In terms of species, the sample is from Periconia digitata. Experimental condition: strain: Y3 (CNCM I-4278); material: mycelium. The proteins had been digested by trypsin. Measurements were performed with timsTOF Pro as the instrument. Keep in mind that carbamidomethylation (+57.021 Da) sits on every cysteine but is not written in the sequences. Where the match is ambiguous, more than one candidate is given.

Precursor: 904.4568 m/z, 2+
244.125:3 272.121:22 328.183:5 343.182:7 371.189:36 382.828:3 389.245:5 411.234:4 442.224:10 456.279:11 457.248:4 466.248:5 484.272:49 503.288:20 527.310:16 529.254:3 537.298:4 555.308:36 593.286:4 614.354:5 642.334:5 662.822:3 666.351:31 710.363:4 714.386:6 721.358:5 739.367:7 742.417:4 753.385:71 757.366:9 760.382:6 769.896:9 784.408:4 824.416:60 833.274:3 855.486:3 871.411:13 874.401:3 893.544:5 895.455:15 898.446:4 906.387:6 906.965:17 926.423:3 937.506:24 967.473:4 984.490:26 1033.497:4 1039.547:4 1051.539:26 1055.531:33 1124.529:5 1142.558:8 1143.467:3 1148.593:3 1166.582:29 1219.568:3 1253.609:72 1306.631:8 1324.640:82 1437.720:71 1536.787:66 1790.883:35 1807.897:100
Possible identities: {"DGVVIASDNLASYGSLAR": "99%"}
PTMs: none; Calculated monoisotopic mass: 1806.9112 Da; Precursor error: -6.7 ppm; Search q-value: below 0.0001; Protein: Proteasome subunit beta (PDIGIT_LOCUS14955, A0A9W4UTG5); Organism: Periconia digitata; Residues the ladder does not order: D1-V3, G14-R18
Peak assignments:
y5 503.288
y6 666.351
y7 753.385
y8 824.416
y9 937.506
y10 1051.539
y11 1166.582
y12 1253.609
y13 1324.640
y13^2 662.822
y14 1437.720
y15 1536.787
b3 272.121
b4 371.189
b5 484.272
b6 555.308
b7 642.334
b8 757.366
b9 871.411
b10 984.490
b11 1055.531
b12 1142.558
y13-H2O 1306.631
y14-H2O^2 710.363
y15-NH3^2 760.382
b6-H2O 537.298
b10-NH3 967.473
a3 244.125
a5 456.279
a6 527.310
precursor-H2O^2 895.455
precursor 1807.897